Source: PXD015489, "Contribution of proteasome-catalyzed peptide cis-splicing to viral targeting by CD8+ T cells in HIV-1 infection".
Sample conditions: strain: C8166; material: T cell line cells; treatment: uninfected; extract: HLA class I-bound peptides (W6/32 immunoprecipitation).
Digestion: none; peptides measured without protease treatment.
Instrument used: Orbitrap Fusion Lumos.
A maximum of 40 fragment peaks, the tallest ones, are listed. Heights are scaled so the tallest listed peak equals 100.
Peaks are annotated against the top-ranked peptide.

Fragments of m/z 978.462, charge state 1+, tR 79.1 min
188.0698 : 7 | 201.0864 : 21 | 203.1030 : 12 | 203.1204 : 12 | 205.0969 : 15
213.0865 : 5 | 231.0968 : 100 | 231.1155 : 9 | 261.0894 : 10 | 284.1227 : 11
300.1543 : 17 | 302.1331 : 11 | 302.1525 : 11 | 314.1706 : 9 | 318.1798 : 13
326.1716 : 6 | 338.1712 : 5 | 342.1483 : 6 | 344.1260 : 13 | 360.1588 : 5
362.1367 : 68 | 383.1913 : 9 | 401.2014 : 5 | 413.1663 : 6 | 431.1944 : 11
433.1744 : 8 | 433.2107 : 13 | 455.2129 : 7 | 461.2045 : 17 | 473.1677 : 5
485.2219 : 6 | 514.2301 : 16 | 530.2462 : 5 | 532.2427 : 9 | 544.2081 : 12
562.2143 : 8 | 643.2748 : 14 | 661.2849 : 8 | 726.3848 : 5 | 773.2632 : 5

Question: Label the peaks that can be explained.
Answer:
205.10  y1
318.18  y2
231.10  b2
362.14  b3
461.20  b4
532.24  b5
661.28  b6
514.23  b5-18
643.27  b6-18
203.10  a2
433.21  a4
201.09  int(AE)
203.12  int(MV-28)
231.12  int(MV)
261.09  int(EM)
300.15  int(VAE)
302.15  int(MVA)
314.17  int(AEL)
342.15  int(EMV-18)
360.16  int(EMV)
431.19  int(EMVA)

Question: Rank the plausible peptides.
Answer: {"TEMVAELW": "very strong"}

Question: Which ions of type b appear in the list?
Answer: b2, b3, b4, b5 and b6.

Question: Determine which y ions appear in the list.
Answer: y1 and y2.

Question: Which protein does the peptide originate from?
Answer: Trafficking protein particle complex subunit 6A (TRAPPC6A, O75865), residues 12 to 19.